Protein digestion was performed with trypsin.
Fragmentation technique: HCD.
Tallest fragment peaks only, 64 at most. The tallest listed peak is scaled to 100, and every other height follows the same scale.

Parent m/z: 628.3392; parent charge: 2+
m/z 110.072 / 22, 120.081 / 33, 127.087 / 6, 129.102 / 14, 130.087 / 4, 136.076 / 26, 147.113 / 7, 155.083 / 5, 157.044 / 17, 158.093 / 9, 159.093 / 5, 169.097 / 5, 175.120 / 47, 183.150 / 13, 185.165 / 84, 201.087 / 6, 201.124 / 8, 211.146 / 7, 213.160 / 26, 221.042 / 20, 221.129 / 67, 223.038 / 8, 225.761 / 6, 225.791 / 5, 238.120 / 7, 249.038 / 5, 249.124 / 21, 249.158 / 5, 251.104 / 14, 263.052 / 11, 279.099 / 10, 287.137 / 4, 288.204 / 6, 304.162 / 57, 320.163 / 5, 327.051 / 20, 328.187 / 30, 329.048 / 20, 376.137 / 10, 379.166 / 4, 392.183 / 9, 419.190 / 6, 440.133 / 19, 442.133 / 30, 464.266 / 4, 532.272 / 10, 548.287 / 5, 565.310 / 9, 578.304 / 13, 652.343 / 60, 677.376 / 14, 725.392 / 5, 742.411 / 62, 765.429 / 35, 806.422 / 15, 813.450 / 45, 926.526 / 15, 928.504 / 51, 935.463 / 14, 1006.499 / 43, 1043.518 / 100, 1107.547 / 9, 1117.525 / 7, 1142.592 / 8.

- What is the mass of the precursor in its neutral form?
  Mass (neutral) 1254.664 Da, computed as (m/z − 1.00728) × 2.

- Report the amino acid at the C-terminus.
  R (arginine).

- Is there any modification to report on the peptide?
  No, there is none to report.

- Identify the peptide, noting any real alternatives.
  1. LVDYLSYQVR 99%

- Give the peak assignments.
  136.08 imm. Y, 158.09 y1-NH3, 175.12 y1, 185.17 a2, 213.16 b2, 328.19 b3, 392.18 internal DYL, 548.29 y4-NH3, 565.31 y4, 652.34 y5, 765.43 y6, 1043.52 y8, 1142.59 y9

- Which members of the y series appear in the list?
  y1, y4, y5, y6, y8 and y9.

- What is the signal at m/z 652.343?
  Assignment for m/z 652.343: y5, i.e. the last 5 residues (SYQVR), charge 1+.

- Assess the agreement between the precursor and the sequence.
  The calculated m/z equals 628.3377; accordingly, the error equals +2.4 ppm.

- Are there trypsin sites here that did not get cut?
  There are none.